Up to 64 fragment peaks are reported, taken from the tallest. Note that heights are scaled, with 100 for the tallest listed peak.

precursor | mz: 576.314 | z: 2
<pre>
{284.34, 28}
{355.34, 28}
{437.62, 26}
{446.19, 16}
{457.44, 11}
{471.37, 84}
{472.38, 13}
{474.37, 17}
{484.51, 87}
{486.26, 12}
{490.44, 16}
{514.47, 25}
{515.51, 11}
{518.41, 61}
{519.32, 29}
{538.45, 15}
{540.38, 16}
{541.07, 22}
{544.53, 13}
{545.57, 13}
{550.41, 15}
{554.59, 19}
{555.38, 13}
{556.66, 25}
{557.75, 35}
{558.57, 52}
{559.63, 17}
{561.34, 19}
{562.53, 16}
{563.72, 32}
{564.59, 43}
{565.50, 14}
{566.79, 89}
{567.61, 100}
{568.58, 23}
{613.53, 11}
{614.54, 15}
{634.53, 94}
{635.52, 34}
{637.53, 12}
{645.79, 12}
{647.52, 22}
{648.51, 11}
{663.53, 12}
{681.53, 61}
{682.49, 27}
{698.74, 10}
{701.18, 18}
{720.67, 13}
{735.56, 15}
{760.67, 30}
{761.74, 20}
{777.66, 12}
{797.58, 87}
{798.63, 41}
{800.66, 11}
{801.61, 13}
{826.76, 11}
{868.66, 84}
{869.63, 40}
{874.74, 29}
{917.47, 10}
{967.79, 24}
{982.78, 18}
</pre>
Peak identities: 471.37 -> y5 | 634.53 -> y6 | 797.58 -> y7 | 868.66 -> y8 | 484.51 -> y9++ | 541.07 -> y10++ | 284.34 -> b3 | 355.34 -> b4 | 518.41 -> b5 | 681.53 -> b6 | 663.53 -> b6-H2O | 567.61 -> p-H2O++ | 472.38 -> y5 13C | 635.52 -> y6 13C | 682.49 -> b6 13C | 798.63 -> y7 13C | 869.63 -> y8 13C
Peptide: ALVAYYPAAGR [secure, 99%]
Mods: none
Molecular formula: C54H82N14O14
Calculated monoisotopic mass: 1150.6135 Da
Share of listed intensity explained: 49%
Bonds covered: 6 of 10
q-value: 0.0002
Protein match: BAHD family acyltransferase, clade V (BAHDe15-1, D8QVD2)
Position in protein: 79-89
Neutral mass: 1150.613 Da

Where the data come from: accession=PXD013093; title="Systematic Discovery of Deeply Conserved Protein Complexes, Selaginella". The sample was obtained from Selaginella moellendorffii. For digestion, trypsin was used. MS used: Orbitrap Fusion Lumos. Low-resolution MS/MS; allow 0.5 m/z on fragment masses.